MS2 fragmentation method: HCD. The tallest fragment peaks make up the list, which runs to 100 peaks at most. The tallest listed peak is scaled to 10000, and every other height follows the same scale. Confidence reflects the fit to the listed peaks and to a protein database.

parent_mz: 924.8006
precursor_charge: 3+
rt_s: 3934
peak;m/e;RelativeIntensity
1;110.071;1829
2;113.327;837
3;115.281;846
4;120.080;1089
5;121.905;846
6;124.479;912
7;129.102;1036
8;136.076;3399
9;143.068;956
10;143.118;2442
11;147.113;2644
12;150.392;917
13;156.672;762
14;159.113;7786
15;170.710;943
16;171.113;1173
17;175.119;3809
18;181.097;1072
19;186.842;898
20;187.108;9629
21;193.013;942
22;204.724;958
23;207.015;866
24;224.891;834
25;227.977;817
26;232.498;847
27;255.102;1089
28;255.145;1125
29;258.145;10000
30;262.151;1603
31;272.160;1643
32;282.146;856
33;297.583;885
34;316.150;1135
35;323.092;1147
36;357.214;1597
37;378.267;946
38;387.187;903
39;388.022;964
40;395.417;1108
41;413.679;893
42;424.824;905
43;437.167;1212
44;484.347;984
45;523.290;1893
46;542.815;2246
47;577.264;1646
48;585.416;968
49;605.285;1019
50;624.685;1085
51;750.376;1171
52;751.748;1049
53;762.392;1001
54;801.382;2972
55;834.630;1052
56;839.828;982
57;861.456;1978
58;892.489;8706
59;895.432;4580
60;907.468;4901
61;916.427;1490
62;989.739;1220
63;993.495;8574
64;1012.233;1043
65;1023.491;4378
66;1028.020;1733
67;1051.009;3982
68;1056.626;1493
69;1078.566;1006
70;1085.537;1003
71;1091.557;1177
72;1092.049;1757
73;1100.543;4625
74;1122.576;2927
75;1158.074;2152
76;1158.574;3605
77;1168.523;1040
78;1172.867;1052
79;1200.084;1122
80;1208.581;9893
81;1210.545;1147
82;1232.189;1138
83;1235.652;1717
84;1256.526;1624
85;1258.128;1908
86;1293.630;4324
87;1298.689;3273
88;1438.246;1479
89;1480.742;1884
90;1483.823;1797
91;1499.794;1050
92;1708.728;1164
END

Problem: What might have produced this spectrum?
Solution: SVAVTDVN[+0.9840]GDGRHDLLVGAPLYMESR, probable

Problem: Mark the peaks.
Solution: 258.145 b3 | 1208.581 y22(2+) | 187.108 b2 | 993.495 y18(2+) | 159.113 a2 | 907.468 y16(2+) | 1100.543 y20(2+) | 895.432 y7 | 1023.491 y9 | 1293.630 y24(2+) | 1051.009 y19(2+) | 175.119 y1 | 136.076 imm Y | 143.118 internal VA-CO | 110.071 imm H | 1235.652 y11 | 272.160 internal AVT | 262.151 y2 | 357.214 b4 | 171.113 internal VA | 316.150 internal VTD | 387.187 internal AVTD

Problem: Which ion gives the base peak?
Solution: You are looking at b3 at m/z 258.145, which corresponds to the first 3 residues (SVA), charge 1+.